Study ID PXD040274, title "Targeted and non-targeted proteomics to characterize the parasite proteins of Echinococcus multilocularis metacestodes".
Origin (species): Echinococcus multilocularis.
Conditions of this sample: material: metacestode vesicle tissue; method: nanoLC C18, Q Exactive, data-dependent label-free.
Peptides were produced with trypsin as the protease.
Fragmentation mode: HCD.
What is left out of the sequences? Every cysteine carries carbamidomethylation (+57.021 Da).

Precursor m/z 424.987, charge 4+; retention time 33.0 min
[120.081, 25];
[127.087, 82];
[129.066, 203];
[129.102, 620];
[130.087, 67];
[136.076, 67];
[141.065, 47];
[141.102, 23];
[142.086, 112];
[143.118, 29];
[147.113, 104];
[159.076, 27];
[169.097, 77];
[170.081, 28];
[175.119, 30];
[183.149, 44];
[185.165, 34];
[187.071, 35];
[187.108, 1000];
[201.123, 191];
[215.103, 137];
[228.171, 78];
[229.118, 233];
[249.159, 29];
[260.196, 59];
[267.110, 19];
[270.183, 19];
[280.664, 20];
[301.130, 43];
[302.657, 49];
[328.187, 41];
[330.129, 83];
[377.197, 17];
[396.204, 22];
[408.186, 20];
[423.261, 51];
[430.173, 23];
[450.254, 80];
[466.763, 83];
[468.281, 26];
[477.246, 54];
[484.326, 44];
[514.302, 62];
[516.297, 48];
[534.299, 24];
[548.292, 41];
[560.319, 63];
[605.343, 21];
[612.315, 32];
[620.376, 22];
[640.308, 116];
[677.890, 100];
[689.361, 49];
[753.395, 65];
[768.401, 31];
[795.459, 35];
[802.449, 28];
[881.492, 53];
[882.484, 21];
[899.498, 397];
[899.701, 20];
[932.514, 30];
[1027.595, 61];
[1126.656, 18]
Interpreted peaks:
  147.113 y1 +K
  260.196 y2 +I
  423.261 y3 +Y
  560.319 y4 +H
  280.664 y4++
  689.361 y5 +E
  802.449 y6 +I
  899.498 y7 +P
  450.254 y7++
  1027.595 y8 +K
  514.302 y8++
  1126.656 y9 +V
  620.376 y10++ +L
  677.890 y11++ +D
  129.066 b2 +GA
  129.102 y1-H2O
  130.087 y1-NH3
  881.492 y7-H2O
  328.187 int. VDL
  330.129 int. DVD
  430.173 int. EHY
  468.281 int. KPIE
  477.246 int. PIEH
  640.308 int. PIEHY
  753.395 int. PIEHYI
  136.076 imm Y
Leading candidate: GADVDLVKPIEHYIK
Confidence: 99%
Formula: C78H125N19O23 | Calculated monoisotopic mass: 1695.9196 Da | Share of listed intensity explained: 47% | Cleavages seen: 12 of 14 | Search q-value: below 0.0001 | Residues whose order the peaks leave open: G1-A2, D3-V4